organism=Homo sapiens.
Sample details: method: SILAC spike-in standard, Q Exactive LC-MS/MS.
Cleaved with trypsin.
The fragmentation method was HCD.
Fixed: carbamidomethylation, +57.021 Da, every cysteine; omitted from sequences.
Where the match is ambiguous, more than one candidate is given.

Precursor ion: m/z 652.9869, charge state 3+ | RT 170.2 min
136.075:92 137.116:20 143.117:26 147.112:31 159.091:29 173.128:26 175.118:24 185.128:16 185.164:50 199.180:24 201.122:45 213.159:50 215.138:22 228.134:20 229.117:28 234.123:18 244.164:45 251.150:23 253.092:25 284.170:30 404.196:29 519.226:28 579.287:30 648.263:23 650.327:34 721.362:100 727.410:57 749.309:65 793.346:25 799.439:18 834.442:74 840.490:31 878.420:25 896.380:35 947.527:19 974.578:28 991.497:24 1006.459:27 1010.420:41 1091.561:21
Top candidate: VQ(deam)AHAAAALINFTEDCPK
How sure: 99%
Formula: C85H133N23O28S
Monoisotopic mass: 1955.9411 Da
Precursor error: -1.1 ppm
Bond coverage: 13 of 17
Protein match: Importin-5 (IPO5, O00410)
Protein's organism: Homo sapiens
Assignments:
| m/z | ion |
|---|---|
| 147.112 | y1 |
| 185.128 | internal AL |
| 201.122 | a2 |
| 228.134 | internal IN |
| 229.117 | b2 |
| 244.164 | y2 |
| 404.196 | y3 |
| 519.226 | y4 |
| 579.287 | b6 |
| 648.263 | y5 |
| 650.327 | b7 |
| 721.362 | b8 |
| 749.309 | y6 |
| 834.442 | b9 |
| 896.380 | y7 |
| 947.527 | b10 |
| 1010.420 | y8 |